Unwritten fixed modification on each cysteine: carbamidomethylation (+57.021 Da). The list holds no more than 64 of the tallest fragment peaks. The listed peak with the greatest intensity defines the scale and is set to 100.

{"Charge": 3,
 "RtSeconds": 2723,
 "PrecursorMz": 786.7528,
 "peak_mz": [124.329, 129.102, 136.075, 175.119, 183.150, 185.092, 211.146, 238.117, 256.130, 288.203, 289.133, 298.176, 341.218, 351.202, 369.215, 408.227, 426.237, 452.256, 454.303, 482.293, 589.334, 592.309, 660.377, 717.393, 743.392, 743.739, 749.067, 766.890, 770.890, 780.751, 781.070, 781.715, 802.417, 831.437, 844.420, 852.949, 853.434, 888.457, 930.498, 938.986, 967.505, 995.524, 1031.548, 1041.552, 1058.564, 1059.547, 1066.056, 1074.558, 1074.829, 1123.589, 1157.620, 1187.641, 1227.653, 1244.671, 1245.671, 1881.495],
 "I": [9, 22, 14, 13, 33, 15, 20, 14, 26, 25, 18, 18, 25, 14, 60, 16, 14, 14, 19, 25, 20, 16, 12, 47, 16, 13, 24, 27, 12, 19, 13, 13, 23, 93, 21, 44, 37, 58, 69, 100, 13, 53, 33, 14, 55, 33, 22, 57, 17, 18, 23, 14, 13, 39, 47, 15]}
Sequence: LPSALTATACKSVQVNGAATELR (near certain)
Formula: C99H172N30O34S
Backbone bonds with an ion: 18 of 22
Organism: Homo sapiens
Neutral mass: 2357.237 Da
Order not shown by the fragments: L1-P2, C10-K11, A19-E21
Explained peaks: 938.986 y18++, 831.437 y8, 930.498 y9, 369.215 b4, 888.457 y17++, 1074.558 y21++, 1058.564 y10, 995.524 y19++, 717.393 y7, 1245.671 y12 isotope, 852.949 y16++, 1244.671 y12, 183.150 a2, 766.890 y14++, 256.130 internal-PSA, 288.203 y2, 482.293 b5, 341.218 a4, 802.417 y15++, 1157.620 y11, 1066.056 y21-NH3++, 844.420 y16-NH3++, 589.334 y5, 211.146 b2, 780.751 parent-H2O+++, 454.303 a5, 289.133 internal-CK, 298.176 b3, 592.309 b12-H2O++, 185.092 internal-PS, 1041.552 y10-NH3, 238.117 internal-PSA-H2O, 351.202 b4-H2O, 1227.653 y12-NH3, 781.070 parent-NH3+++, 175.119 y1, 660.377 y6

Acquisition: Material from Homo sapiens was analysed. Experimental condition: strain: HAP1; material: cells; genotype: ADO knockout, transfected with JUNB-FLAG plasmid; health: chronic myelogenous leukemia derived cell line; treatment: non-targeting control siRNA; dose: 25 nM siRNA; medium: IMDM; extract: JUNB-FLAG immunoprecipitation (Flag-Trap), Arg-C digest. MS/MS on Orbitrap Eclipse, fragmentation by HCD.